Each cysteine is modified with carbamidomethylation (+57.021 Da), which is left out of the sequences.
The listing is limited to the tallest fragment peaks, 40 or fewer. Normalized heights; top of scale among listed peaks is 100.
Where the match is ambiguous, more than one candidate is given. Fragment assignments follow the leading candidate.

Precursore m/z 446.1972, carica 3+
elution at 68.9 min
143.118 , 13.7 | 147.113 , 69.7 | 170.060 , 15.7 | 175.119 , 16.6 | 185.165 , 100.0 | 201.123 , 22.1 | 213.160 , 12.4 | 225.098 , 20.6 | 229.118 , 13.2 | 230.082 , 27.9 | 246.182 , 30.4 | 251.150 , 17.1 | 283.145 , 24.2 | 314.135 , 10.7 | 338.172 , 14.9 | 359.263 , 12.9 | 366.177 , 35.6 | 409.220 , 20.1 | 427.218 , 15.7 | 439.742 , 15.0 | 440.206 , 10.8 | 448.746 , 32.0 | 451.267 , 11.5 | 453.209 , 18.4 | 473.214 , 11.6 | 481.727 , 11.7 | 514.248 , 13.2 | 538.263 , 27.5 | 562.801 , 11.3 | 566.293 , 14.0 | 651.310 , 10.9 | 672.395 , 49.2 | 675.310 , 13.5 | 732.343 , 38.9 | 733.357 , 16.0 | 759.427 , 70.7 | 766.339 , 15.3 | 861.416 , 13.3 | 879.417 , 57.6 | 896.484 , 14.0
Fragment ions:
175.119,y(1)
283.145,a(2)
409.220,y(3)
440.206,y(7)^2+
538.263,y(4)
732.343,y(6)
879.417,y(7)
Top candidate: FYM[Oxidation]FGHEFSR, 99%
PTMs: oxidation on M3
Molecular formula: C63H81N15O16S
Calculated monoisotopic mass: 1335.5706 Da
Error: -0.7 ppm
Matched intensity: 20%
Backbone bonds with an ion: 5 of 9
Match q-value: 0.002
Precursor neutral mass: 1335.570 Da

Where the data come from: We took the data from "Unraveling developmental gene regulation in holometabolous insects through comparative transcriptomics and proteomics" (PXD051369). Derived from Bombyx mori. Conditions of this sample: material: whole animal; time: egg, freshly laid (white); stage: egg. Protease: trypsin. Note that the data were acquired on Orbitrap Exploris 480 with HCD fragmentation.